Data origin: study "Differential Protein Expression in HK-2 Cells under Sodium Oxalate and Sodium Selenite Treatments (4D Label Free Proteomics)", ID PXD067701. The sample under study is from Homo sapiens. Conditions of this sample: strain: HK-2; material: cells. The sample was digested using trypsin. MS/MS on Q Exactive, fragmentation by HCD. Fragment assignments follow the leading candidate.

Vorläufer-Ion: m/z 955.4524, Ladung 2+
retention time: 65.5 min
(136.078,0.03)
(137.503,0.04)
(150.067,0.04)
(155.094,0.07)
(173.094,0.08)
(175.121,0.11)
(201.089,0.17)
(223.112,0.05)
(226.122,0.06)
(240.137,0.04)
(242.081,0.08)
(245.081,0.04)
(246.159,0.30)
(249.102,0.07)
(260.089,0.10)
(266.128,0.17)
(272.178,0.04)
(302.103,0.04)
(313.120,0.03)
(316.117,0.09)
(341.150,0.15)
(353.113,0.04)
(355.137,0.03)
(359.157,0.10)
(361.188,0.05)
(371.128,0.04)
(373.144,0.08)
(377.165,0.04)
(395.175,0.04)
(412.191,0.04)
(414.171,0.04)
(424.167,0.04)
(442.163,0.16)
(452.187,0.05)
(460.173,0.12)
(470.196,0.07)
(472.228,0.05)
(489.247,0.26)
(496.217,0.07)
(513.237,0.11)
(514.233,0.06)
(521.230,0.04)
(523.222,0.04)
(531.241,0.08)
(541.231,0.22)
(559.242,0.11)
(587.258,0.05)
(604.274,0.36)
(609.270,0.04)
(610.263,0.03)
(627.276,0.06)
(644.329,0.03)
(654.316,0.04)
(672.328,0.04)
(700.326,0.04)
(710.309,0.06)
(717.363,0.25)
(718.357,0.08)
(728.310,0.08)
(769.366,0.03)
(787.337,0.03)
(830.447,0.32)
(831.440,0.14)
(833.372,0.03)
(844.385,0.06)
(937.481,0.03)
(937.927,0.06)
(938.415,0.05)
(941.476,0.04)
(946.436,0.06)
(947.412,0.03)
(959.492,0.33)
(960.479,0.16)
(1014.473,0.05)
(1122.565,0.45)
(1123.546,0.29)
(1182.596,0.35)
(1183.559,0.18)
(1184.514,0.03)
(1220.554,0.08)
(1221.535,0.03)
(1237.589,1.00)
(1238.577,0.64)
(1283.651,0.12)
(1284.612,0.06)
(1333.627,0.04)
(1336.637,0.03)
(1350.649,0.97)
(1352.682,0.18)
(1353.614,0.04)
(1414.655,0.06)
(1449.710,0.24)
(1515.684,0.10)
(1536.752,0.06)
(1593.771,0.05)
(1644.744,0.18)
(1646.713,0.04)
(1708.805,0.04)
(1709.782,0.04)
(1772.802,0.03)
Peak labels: 136.078 -> Imm-Y, 173.094 -> a2, 175.121 -> y1, 201.089 -> b2, 242.081 -> int DGS-H2O, 245.081 -> int ED, 246.159 -> y2, 260.089 -> int DGS, 302.103 -> int EDG, 316.117 -> b3, 361.188 -> y3, 373.144 -> b4, 442.163 -> b5-H2O, 460.173 -> b5, 472.228 -> y4-NH3, 489.247 -> y4, 521.230 -> int IDYE, 541.231 -> b6-H2O, 559.242 -> b6, 587.258 -> y5-NH3, 604.274 -> y5, 644.329 -> a7, 654.316 -> b7-H2O, 672.328 -> b7, 700.326 -> y6-NH3, 717.363 -> y6, 830.447 -> y7, 941.476 -> y8-H2O, 946.436 -> precursor-NH3++, 959.492 -> y8, 1122.565 -> y9, 1220.554 -> y10-NH3, 1237.589 -> y10, 1333.627 -> y11-NH3, 1350.649 -> y11, 1536.752 -> y13, 1593.771 -> y14, 1646.713 -> b15-NH3, 1708.805 -> y15
Peptide call: AEDGSVIDYELIDQDAR at M+1
Confidence: 90%
Mods: none
Theoretical neutral mass: 1907.8749 Da
Explained intensity: 55%
Order taken from the database: A1-E2